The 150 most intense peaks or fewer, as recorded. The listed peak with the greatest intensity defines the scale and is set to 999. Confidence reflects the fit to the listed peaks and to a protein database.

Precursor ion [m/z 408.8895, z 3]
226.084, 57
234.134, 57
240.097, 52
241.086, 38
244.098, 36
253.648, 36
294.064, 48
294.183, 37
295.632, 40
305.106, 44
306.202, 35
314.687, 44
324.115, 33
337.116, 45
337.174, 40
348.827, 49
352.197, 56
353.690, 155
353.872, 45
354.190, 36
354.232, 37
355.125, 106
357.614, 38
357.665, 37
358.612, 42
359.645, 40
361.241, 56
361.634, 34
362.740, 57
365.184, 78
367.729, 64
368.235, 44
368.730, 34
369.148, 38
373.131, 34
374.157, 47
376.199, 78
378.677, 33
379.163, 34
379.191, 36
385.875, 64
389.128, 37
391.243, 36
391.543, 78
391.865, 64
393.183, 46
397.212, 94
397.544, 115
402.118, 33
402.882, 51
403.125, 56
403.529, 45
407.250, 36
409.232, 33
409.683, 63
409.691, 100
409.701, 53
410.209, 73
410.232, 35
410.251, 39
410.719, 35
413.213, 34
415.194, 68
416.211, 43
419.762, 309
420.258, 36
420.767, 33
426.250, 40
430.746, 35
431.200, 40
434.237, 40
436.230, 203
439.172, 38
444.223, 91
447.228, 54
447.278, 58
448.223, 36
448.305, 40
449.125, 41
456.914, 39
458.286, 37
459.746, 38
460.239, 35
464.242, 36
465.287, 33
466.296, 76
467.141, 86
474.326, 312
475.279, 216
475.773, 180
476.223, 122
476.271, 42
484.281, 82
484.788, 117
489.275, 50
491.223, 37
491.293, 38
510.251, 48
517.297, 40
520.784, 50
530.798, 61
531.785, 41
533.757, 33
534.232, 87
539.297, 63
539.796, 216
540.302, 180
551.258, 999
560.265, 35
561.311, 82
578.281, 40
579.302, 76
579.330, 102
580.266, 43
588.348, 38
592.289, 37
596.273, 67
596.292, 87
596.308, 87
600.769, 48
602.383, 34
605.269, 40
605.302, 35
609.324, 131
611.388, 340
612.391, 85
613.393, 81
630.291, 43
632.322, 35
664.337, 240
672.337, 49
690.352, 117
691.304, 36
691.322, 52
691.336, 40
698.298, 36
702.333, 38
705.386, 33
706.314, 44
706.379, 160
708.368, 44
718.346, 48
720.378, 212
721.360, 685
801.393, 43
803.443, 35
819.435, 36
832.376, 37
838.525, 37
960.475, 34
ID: EQENLHLTLK
Assignment confidence: 99%
Modified residues: none
Elemental formula: C53H89N15O18
Share of listed intensity explained: 22%
Backbone bonds with an ion: 6 of 9
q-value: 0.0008
Precursor neutral mass: 1223.647 Da
Annotation: 361.24 y_3; 474.33 y_4; 611.39 y_5; 306.20 y_5++; 362.74 y_6++; 838.53 y_7; 419.76 y_7++; 484.28 y_8++; 354.23 y_6-NH3++; 475.28 y_8-H2O++; 475.77 y_8-NH3++; 539.30 y_9-H2O++; 539.80 y_9-NH3++; 240.10 b_2-H2O; 241.09 b_2-NH3; 596.27 b_5-H2O; 402.88 parent-H2O+++; 352.20 int(HLT); 476.27 y_8-NH3++ isotope; 540.30 y_9-NH3++ isotope; 612.39 y_5 isotope

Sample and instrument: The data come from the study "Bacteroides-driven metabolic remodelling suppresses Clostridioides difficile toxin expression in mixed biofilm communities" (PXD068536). Sample from Phocaeicola dorei CL02T00C15. Digest: trypsin. Data were collected on timsTOF Pro.